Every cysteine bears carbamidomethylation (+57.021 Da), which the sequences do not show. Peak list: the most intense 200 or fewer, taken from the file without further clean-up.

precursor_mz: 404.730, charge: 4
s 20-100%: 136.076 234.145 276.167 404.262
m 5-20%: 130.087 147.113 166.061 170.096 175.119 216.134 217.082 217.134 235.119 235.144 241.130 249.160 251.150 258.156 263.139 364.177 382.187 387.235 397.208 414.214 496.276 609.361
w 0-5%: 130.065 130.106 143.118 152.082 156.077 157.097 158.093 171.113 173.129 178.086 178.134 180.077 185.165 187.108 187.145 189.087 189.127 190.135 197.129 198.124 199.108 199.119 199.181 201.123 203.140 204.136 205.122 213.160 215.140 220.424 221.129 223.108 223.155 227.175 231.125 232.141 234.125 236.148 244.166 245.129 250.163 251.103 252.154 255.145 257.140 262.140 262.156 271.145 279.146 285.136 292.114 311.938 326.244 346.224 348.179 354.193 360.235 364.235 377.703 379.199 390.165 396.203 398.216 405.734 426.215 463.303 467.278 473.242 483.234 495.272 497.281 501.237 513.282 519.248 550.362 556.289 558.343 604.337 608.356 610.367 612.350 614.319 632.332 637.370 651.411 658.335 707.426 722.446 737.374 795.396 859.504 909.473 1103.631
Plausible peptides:
1. VYIHPFHLLVYSK (prob. 0.99)
PTMs: none
Calculated monoisotopic mass: 1614.8922 Da
Intensity explained: 34%
Bonds covered: 9 of 12
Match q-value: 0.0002
Species: Equus caballus
Residues whose order the peaks leave open: V1-Y2, I3-H4, P5-F6
Fragment annotation: 136.076 is Y immonium, 234.145 is y2, 397.208 is y3, 147.113 is y1, 130.087 is y1-NH3, 235.144 is a2, 496.276 is y4, 382.187 is internal HPF, 216.134 is y2-H2O, 609.361 is y5, 414.214 is internal YIH, 263.139 is b2, 859.504 is y7, 608.356 is internal PFHLL, 495.272 is b4-H2O, 199.108 is y3²⁺, 519.248 is internal HPFH, 398.216 is internal FHL, 722.446 is y6, 707.426 is internal PFHLLV, 610.367 is y5 isotope, 463.303 is internal HLLV, 364.235 is internal HLL, 497.281 is y4 isotope, 513.282 is b4, 326.244 is internal LLV, 236.148 is a2 isotope, 379.199 is y3-H2O, 245.129 is b2-H2O, 1103.631 is y9

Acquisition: Material from Equus caballus was analysed. The study profiles the equine synovial fluid proteome to find protein markers that separate septic from non-septic joint disease, and osteoarthritis from osteochondrosis. Synovial fluid from clinically diagnosed horses and from healthy abattoir joints was compared by label-free quantitative proteomics. The runs here cover the healthy, osteoarthritis and osteochondrosis groups. Sample conditions: material: synovial fluid; health: osteochondrosis; extract: ProteoMiner low-abundance protein enrichment, on-bead tryptic digest. Proteins were digested with trypsin. MS instrument: Q Exactive.